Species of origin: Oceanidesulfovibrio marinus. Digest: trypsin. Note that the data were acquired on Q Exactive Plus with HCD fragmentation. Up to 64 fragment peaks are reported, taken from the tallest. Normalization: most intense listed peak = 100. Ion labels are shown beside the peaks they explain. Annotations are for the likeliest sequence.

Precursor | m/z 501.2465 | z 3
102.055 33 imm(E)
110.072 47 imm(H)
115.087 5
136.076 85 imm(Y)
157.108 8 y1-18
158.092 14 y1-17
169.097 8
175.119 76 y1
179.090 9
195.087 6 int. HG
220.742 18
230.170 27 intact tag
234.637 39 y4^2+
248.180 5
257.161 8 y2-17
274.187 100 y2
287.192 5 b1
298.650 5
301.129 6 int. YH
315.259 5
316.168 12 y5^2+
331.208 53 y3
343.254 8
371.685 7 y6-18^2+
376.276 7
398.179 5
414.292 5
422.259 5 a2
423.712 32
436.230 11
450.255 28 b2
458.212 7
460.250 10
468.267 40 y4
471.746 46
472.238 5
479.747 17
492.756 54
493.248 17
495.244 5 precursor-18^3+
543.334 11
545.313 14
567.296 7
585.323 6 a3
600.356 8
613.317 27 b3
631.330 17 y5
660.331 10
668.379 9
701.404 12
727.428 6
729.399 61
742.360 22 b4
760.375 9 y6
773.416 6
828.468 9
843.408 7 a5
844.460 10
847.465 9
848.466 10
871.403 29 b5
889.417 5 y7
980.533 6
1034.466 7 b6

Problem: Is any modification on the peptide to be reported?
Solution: Yes, a TMT 6/10/11-plex tag on the N-terminus.

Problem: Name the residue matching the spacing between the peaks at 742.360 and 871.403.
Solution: Gap: 129.043 | Match: glutamate (E) | Residue mass: 129.043

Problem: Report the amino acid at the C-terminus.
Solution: Arginine [R].

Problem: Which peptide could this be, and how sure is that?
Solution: (tmt)-GYYEEYHGVR (confident)
Probable co-eluting peptide: (tmt)-LAEGEVR/2 at m/z 501.79, with b2 414.292, y4 460.250, b3 543.334, b4 600.356, y6 660.331, b5 729.399, b6 828.468